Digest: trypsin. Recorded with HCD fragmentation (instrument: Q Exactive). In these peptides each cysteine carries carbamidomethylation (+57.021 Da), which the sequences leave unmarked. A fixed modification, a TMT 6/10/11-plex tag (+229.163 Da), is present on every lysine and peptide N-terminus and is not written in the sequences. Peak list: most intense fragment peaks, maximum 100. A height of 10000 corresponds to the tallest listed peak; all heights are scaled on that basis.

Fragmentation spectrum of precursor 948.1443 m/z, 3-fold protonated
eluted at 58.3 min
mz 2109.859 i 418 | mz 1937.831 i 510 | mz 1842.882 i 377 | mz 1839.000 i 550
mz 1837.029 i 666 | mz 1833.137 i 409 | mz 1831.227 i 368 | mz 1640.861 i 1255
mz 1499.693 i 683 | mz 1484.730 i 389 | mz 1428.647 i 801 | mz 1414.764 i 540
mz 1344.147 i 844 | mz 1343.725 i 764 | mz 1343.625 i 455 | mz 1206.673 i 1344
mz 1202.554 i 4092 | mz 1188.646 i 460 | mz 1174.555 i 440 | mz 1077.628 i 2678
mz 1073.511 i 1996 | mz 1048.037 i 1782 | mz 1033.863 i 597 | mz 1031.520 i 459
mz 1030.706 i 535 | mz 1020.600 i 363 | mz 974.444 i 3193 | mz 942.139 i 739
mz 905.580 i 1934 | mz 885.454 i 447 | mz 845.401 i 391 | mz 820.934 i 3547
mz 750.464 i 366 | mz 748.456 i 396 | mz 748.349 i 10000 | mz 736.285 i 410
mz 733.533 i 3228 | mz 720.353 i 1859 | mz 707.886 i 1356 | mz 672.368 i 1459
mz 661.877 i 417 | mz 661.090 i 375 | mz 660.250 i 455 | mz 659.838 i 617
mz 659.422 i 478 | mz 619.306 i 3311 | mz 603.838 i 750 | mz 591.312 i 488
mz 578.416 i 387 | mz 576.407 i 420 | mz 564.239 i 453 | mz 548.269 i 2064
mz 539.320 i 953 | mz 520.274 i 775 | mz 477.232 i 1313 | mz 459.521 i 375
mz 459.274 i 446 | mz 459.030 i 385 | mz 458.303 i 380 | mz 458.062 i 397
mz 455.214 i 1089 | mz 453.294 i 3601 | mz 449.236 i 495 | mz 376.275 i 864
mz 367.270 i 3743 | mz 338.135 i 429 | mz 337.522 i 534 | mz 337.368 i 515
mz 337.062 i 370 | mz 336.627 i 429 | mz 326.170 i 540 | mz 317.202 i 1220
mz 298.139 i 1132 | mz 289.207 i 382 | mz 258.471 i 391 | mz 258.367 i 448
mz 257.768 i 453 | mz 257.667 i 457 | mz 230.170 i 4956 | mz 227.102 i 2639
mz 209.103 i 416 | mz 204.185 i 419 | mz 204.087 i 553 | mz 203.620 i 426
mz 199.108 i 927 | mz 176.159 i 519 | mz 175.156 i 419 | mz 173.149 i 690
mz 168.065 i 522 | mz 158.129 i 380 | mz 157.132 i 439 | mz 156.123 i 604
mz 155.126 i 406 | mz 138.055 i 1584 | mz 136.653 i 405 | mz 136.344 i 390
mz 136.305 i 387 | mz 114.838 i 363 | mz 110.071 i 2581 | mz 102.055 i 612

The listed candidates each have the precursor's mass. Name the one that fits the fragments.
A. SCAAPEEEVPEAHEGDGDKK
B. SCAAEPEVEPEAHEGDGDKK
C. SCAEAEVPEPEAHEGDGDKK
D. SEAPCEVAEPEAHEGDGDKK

Answer B: SCAAEPEVEPEAHEGDGDKK. Matching b and y ions: 27 for A, 30 for B, 28 for C and 24 for D.

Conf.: 99%
Peak labels: 376.275 y1, 733.533 y2, 367.270 y2++, 905.580 y4, 453.294 y4++, 1020.600 y5, 1077.628 y6, 539.320 y6++, 1206.673 y7, 603.838 y7++, 1343.725 y8, 672.368 y8++, 1414.764 y9, 707.886 y9++, 1640.861 y11, 820.934 y11++, 885.454 y12++, 1048.037 y15++, 317.202 b1, 477.232 b2, 548.269 b3, 619.306 b4, 748.349 b5, 845.401 b6, 974.444 b7, 1073.511 b8, 1202.554 b9, 1428.647 b11, 1499.693 b12, 1937.831 b16, 289.207 a1, 449.236 a2, 520.274 a3, 591.312 a4, 720.353 a5, 1174.555 a9, 942.139 precursor-H2O+++, 199.108 internal EP-CO, 209.103 internal AH, 227.102 internal EP, 298.139 internal AEP, 326.170 internal PEV, 455.214 internal EPEV, 564.239 internal PEAHE, 102.055 imm(E), 110.071 imm(H), 230.170 intact tag